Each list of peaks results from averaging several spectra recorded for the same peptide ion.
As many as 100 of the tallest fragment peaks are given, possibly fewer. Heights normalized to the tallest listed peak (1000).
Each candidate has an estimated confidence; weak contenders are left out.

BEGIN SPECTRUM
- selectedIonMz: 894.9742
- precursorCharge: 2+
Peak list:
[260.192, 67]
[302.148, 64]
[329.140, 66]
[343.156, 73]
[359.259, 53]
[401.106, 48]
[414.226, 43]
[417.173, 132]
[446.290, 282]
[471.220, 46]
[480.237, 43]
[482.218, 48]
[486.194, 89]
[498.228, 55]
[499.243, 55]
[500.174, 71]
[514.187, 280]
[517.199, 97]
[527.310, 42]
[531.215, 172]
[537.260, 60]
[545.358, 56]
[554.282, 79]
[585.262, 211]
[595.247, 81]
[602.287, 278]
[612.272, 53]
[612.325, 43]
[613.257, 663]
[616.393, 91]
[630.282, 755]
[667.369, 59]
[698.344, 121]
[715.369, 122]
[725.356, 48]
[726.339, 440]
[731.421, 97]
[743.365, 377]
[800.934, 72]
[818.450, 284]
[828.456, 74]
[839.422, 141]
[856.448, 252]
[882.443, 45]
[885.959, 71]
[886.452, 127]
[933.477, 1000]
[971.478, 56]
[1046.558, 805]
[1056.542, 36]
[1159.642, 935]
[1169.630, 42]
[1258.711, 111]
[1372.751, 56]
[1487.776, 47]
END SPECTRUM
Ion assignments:
260.192	y2
302.148	b3
329.140	int DNV
343.156	int LDN
359.259	y3
417.173	b4
446.290	y4
514.187	b5-NH3
531.215	b5
545.358	y5
602.287	a6
612.272	b6-H2O
613.257	b6-NH3
616.393	y6
630.282	b6
715.369	a7
725.356	b7-H2O
726.339	b7-NH3
731.421	y7
743.365	b7
800.934	y15^2+
818.450	y8
828.456	a8
839.422	b8-NH3
856.448	b8
885.959	p-H2O^2+
886.452	p-NH3^2+
933.477	y9
971.478	b9
1046.558	y10
1159.642	y11
1258.711	y12
1372.751	y13
1487.776	y14
Ranked matches: {"GMLDNVLIDSDAVSVLK": 0.99}
Theoretical neutral mass: 1787.9339 Da
Share of listed intensity explained: 85%

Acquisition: The material is from Zea mays. Precursor fragmentation: CID.